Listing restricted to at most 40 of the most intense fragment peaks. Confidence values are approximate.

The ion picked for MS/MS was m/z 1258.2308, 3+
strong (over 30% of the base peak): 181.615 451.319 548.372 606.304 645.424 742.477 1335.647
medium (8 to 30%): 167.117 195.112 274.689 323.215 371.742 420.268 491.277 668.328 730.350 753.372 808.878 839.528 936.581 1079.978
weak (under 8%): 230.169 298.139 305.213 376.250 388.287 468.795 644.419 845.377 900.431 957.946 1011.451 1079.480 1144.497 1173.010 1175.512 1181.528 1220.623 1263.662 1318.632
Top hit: (tmtpro)-ADDFPVRDDPS(ph)DVT(ph)DEDEGPAEPPPPPK(tmtpro)
Match confidence: probable, 90%
Molecular formula: C145[13C]14H242N34[15N]4O63P2; Calculated mass: 3771.6727 Da; Bonds covered: 12 of 27; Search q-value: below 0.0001; From protein: Rab-like protein 6 (RABL6, Q3YEC7)
Fragment annotation:
167.117 int. PP-CO
195.112 int. PP
274.689 y2++
298.139 int. PAE
305.213 cleaved tag
323.215 y3++
371.742 y4++
376.250 b1
420.268 y5++
451.319 y1
468.795 y6++
491.277 b2
548.372 y2
606.304 b3
645.424 y3
668.328 b9++
742.477 y4
753.372 b4
808.878 b12-H3PO4++
839.528 y5
936.581 y6
1220.623 b8
1318.632 b9-NH3
1335.647 b9

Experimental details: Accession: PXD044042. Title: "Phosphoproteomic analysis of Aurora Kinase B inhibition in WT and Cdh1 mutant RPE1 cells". The analysed material came from Homo sapiens. Conditions of this sample: strain: RPE1; material: cells; tmt mix: wild type and Cdh1 mutant, barasertib and untreated. The peptides come from proteins digested with trypsin. For these measurements the instrument was Orbitrap Eclipse and fragmentation was done by HCD.